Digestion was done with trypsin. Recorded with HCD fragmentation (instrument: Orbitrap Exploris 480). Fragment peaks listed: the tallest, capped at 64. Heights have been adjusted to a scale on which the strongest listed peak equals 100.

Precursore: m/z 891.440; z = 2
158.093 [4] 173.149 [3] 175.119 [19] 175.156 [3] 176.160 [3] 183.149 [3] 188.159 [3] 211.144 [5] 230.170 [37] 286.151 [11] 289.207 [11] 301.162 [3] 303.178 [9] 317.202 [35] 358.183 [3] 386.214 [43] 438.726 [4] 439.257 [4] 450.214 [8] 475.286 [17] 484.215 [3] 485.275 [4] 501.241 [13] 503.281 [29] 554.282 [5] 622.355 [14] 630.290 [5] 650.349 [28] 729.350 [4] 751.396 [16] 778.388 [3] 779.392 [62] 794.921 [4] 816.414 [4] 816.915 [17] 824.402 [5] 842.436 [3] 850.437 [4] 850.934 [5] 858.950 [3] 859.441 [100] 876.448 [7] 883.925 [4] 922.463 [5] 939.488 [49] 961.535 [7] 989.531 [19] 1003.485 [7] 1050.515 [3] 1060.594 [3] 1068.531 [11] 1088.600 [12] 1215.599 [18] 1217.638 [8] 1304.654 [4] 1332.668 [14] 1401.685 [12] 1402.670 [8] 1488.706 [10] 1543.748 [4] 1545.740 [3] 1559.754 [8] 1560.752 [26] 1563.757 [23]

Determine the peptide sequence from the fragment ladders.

Charge 2+ and m/z 891.440 put the neutral mass of the precursor at 1780.865 Da.

y-ion ladder, read starting at the C-terminus, from H2O plus a proton (19.018):
y1 175.119: +156.101 = R
y2 303.178: +128.059 = Q
y3 450.214: +147.036 = M(+15.99)
y ion 1003.485: +553.271 = an open gap
MH+ minus the last y ion: 778.39 = an open gap

The b ions, taken from the N-terminus, build up from a proton (1.007):
b1 317.202: +316.195 = S with the terminal +229.16
b2 503.281: +186.079 = W
b3 650.349: +147.068 = F
b4 779.392: +129.043 = E
b5 876.448: +97.056 = P
b6 989.531: +113.083 = L/I
b7 1088.600: +99.069 = V
b8 1217.638: +129.038 = E
b9 1332.668: +115.030 = D
Between the last b ion and the whole peptide (MH+ - H2O): 431.19 = an open gap

We match the spectrum to [TMT6plex]-SWFEPLVEDM[Oxidation]QR, calculated mass 1780.866 Da. The steps do not tell L from I, so the letters chosen there are not shown by the ladders.

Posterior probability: 0.99
Peaks accounted for: y1-17 158.093; y1 175.119; tag ion 230.170; y2-17 286.151; a1 289.207; y2 303.178; b1 317.202; y3-64 386.214; internal EPLV 439.257; y3 450.214; a2 475.286; b2-18 485.275; y4-64 501.241; b2 503.281; internal PLVED 554.282; a3 622.355; b3 650.349; y6-64 729.350; a4 751.396; b4 779.392; y7-64 842.436; parent-64^2 859.441; b5 876.448; y8-64 939.488; a6 961.535; b6 989.531; y8 1003.485; y9-64 1068.531; b7 1088.600; y10-64 1215.599; b8 1217.638; b9 1332.668; y11-64 1401.685